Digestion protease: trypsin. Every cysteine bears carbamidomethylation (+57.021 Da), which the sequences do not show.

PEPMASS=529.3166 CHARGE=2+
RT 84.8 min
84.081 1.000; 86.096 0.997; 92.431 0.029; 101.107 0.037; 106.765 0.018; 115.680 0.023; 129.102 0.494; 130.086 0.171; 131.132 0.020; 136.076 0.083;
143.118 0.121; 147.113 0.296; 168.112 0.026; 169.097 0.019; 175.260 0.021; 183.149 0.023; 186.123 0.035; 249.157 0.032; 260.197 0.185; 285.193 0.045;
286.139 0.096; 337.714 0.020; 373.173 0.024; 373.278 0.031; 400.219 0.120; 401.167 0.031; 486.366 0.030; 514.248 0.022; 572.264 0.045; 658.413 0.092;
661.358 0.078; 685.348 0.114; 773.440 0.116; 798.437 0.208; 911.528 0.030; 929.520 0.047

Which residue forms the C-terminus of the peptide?
K (lysine).

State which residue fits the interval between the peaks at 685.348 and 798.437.
The step is 113.089; leucine or isoleucine (L/I) has residue mass 113.084 and matches it.

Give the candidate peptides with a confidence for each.
KGVN[Deamidated]GDLIIK
Reliability: 99%
Also possible: none

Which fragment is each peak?
imm. K-17 (84.081), imm. L/I (86.096), y1-18 (129.102), y1 (147.113), b8 (798.437), y2 (260.197), y1-17 (130.086), b4 (400.219), y7 (773.440), b7 (685.348), int(GDL) (286.139), y6 (658.413), y9 (929.520), b6 (572.264), b3 (285.193), a1 (101.107), b2 (186.123), int(N[Deamidated]GDL) (401.167), y3 (373.278), y4 (486.366), b9 (911.528), b2-18 (168.112), b2-17 (169.097)